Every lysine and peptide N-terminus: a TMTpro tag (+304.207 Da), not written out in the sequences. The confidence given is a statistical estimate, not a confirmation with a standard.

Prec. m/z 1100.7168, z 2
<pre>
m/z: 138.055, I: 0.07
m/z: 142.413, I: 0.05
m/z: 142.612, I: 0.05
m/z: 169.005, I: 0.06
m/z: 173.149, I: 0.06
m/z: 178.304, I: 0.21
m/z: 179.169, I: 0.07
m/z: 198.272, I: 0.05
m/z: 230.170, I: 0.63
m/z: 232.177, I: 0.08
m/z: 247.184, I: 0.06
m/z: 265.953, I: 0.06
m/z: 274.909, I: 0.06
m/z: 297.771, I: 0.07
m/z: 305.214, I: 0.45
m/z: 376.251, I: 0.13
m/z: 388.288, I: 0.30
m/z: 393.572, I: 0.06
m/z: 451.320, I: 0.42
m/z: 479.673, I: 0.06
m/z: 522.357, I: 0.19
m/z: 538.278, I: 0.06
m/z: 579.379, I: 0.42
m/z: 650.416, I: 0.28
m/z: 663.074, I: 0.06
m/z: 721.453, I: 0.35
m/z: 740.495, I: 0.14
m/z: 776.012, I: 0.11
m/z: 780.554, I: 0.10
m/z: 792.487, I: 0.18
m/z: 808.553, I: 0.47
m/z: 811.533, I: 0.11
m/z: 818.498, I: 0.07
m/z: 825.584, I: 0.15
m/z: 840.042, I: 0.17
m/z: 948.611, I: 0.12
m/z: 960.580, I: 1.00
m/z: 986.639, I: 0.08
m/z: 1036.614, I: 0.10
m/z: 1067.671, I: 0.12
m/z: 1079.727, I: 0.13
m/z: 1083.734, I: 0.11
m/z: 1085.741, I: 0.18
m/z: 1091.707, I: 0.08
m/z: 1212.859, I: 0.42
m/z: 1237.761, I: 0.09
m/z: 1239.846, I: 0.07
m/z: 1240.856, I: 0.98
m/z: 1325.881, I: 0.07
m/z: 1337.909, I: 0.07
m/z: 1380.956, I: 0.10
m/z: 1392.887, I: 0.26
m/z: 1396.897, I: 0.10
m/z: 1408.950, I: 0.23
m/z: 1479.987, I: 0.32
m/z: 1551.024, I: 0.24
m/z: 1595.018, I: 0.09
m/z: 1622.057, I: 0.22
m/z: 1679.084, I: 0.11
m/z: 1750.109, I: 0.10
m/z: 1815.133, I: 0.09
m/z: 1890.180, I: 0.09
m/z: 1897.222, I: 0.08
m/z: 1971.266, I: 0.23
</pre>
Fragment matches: {"451.320": "y1 +K", "522.357": "y2 +A", "579.379": "y3 +G", "650.416": "y4 +A", "721.453": "y5 +A", "792.487": "y6 +A", "960.580": "y8 +PA", "1392.887": "y9 +K", "376.251": "b1 +A", "808.553": "b2 +K", "1240.856": "b3 +K", "1337.909": "b4 +P", "1408.950": "b5 +A", "1479.987": "b6 +A", "740.495": "b6 2+", "1551.024": "b7 +A", "776.012": "b7 2+", "1622.057": "b8 +A", "811.533": "b8 2+", "1679.084": "b9 +G", "840.042": "b9 2+", "1750.109": "b10 +A", "780.554": "a2", "1212.859": "a3", "1380.956": "a5", "1091.707": "prec-H2O 2+", "305.214": "whole tag"}
Plausible peptides:
1) AKKPAAAAGAK (99%)
Modified residues: only the fixed ones
Calculated monoisotopic mass: 2199.4209 Da
Precursor mass error: -0.9 ppm
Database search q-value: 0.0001
Observed mass: 2199.419 Da

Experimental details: The sample comes from Mus musculus. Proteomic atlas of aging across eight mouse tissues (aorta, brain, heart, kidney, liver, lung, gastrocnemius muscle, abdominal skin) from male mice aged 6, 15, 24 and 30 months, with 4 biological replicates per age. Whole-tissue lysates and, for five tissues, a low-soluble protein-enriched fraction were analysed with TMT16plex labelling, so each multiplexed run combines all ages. Recorded for this sample: strain: C57BL/6J; genotype: wild type; mixed in run: ages 6, 15, 24 and 30 months. Proteolysis: trypsin. The instrument used was Orbitrap Fusion Lumos.